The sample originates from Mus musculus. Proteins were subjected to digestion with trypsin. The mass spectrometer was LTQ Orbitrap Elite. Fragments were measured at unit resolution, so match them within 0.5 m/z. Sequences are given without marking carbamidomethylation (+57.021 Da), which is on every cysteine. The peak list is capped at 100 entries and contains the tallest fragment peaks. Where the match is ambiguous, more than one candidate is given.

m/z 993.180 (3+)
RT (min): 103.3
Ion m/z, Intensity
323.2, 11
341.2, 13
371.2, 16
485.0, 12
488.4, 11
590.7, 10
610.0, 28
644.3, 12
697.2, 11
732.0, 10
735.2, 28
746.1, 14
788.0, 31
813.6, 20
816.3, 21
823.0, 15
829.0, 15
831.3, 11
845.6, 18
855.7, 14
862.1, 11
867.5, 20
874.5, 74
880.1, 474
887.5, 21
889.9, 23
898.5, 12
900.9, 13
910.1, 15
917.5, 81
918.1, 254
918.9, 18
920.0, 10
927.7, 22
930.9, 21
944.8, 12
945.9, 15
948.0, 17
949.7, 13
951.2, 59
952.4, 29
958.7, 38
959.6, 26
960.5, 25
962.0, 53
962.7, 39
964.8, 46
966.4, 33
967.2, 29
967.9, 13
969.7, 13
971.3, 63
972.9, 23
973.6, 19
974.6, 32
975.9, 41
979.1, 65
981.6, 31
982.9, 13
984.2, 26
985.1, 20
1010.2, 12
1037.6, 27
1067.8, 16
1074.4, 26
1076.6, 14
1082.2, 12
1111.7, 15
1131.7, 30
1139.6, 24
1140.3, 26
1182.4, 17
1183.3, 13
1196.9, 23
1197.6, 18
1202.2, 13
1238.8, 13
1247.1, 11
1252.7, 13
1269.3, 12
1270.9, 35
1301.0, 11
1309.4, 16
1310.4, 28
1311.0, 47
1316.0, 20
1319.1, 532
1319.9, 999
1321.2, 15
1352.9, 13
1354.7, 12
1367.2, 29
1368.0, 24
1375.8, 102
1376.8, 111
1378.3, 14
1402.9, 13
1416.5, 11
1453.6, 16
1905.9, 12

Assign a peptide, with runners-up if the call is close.
- NIIPFDQMTIDDLNEIFPETKLDKK | 99%

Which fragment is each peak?
y10++: 610.0
y13++: 788.0
y22+++: 880.1
y23+++: 917.5
y8+: 958.7
y19++: 1139.6
y21++: 1270.9
y22++: 1319.1
y23++: 1375.8

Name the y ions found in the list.
y8, y10, y13, y19, y21, y22 and y23.

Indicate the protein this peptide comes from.
ATP synthase peripheral stalk subunit d, mitochondrial (Atp5pd, Q9DCX2), residues 124 to 148.

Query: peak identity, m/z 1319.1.
m/z 1319.1 is identified as y22++, representing the last 22 residues (PFDQMTIDDLNEIFPETKLDKK), charge 2+.

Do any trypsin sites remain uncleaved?
Missed after K21 and K24; count 2.